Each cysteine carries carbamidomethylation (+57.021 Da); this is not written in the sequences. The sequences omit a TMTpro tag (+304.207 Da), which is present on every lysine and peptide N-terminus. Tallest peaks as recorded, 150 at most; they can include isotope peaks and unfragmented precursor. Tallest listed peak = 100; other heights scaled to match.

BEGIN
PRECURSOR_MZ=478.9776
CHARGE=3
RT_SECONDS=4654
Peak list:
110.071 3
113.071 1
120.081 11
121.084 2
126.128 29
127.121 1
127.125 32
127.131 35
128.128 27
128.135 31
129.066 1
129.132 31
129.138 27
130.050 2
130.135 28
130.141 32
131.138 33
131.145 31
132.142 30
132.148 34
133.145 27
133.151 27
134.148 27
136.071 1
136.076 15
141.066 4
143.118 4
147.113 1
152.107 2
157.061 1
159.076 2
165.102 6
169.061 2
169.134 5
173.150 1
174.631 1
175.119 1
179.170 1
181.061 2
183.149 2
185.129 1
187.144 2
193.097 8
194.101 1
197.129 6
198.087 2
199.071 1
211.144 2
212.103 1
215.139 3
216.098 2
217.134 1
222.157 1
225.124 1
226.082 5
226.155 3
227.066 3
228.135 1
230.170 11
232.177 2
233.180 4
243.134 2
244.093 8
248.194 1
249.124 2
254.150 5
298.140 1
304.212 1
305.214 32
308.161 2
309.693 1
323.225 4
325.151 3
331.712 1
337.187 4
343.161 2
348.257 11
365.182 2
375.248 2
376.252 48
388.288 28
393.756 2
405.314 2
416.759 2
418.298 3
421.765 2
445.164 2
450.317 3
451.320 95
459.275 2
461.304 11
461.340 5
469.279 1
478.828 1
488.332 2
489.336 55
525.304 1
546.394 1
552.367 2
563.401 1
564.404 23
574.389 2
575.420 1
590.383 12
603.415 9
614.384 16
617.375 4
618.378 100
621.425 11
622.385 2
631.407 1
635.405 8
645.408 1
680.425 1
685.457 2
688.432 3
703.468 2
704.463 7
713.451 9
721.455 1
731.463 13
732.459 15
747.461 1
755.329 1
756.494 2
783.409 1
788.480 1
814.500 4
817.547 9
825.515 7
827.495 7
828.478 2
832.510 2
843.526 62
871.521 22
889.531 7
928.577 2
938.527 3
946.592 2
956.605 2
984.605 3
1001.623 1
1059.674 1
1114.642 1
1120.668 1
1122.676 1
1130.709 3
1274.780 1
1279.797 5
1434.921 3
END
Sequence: ALELT(-h2o)GLK
Certainty: 80%
Could also be: none
Observed mass: 1433.911 Da
Matched peaks:
- int(T(-h2o)G-CO), 113.071
- tag reporter, 126.128
- tag reporter, 127.121
- tag reporter, 127.125
- tag reporter, 127.131
- tag reporter, 128.128
- tag reporter, 128.135
- tag reporter, 129.132
- tag reporter, 129.138
- tag reporter, 130.135
- tag reporter, 130.141
- tag reporter, 131.138
- tag reporter, 131.145
- tag reporter, 132.142
- tag reporter, 132.148
- tag reporter, 133.145
- tag reporter, 133.151
- tag reporter, 134.148
- int(T(-h2o)G), 141.066
- int(LT(-h2o)-CO), 169.134
- int(LT(-h2o)), 197.129
- int(LE-CO), 215.139
- int(LE-H2O), 225.124
- int(LE), 243.134
- int(LT(-h2o)G), 254.150
- whole tag, 305.214
- a1, 348.257
- b1, 376.252
- y1, 451.320
- a2, 461.340
- b2, 489.336
- y2-H2O, 546.394
- y2, 564.404
- a3, 590.383
- y3-H2O, 603.415
- b3, 618.378
- y3, 621.425
- a4, 703.468
- y4, 704.463
- b4-H2O, 713.451
- b4, 731.463
- b5, 814.500
- y5, 817.547
- a6, 843.526
- b6, 871.521
- y6-H2O, 928.577
- y6, 946.592
- a7, 956.605
- b7, 984.605
- y7, 1059.674
- precursor, 1434.921

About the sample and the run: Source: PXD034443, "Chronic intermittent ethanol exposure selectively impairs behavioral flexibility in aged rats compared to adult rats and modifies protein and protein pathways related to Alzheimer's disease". The biological material was derived from Rattus norvegicus. Cleavage enzyme: trypsin. The instrument was Q Exactive HF.